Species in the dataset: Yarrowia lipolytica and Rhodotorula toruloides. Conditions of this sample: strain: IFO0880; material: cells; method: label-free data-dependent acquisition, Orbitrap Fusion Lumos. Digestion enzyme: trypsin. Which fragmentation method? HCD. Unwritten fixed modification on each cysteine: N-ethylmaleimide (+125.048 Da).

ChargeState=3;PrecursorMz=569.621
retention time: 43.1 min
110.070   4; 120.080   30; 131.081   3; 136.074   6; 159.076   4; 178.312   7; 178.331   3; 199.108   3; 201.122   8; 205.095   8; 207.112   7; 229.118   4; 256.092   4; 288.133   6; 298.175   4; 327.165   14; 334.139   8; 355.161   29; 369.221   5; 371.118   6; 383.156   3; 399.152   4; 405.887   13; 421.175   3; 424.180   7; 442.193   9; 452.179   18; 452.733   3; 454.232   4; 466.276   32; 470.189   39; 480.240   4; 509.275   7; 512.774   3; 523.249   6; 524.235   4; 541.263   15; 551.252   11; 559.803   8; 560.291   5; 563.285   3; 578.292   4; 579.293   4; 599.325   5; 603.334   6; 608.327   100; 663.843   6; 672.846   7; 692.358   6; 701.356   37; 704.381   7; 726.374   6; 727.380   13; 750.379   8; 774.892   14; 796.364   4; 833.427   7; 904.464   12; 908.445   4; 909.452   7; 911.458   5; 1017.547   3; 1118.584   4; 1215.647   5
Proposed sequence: ASFGEPTLAETHPPPR, confident
Mods: none
Calculated mass: 1705.8424 Da
Explained intensity: 53%
Bond coverage: 12 of 15
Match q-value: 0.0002
Neutral mass: 1705.841 Da
Assigned peaks: Imm-H = 110.070; Imm-F = 120.080; a2 = 131.081; b2 = 159.076; internal PT = 199.108; internal FG = 205.095; b3-H2O = 288.133; internal FGE = 334.139; y3 = 369.221; y8++ = 452.733; y4 = 466.276; y9++ = 509.275; y10++ = 559.803; y11-H2O++ = 599.325; y5 = 603.334; y11++ = 608.327; y12-H2O++ = 663.843; y12++ = 672.846; y13-H2O++ = 692.358; y13++ = 701.356; y6 = 704.381; y14++ = 774.892; y7 = 833.427; y8 = 904.464; y9 = 1017.547; y10 = 1118.584; y11 = 1215.647